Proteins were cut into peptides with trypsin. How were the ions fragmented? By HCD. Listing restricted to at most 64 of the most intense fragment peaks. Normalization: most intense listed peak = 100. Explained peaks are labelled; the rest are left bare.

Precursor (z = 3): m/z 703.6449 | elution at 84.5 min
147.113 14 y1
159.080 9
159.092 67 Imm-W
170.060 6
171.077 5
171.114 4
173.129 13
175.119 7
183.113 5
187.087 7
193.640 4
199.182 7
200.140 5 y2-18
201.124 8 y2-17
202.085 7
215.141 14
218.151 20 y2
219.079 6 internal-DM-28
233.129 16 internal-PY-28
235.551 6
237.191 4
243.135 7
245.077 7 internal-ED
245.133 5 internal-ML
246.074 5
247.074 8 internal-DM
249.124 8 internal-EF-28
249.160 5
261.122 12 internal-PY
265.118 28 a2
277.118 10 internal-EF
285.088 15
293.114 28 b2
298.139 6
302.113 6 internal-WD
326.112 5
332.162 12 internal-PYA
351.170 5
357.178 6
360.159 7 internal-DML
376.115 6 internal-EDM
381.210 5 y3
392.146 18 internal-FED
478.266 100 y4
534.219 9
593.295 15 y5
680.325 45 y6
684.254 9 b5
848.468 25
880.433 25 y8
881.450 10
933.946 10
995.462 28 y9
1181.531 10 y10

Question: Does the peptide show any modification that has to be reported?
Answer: No reportable modification.

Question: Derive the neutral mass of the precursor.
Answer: By the relation M = (m/z − 1.00728) × 3, M is 2107.913 Da.

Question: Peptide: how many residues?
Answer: 17 residues in total.

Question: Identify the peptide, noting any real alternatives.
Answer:
  YEFEDMLWDSLSDPYAK (almost certain, 99%)

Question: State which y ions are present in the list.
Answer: y1, y2, y3, y4, y5, y6, y8, y9 and y10.

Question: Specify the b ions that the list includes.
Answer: b2 and b5.

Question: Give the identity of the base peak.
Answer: m/z 478.266 = y4; the last 4 residues (PYAK), charge 1+.

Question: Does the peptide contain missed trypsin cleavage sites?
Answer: It has none.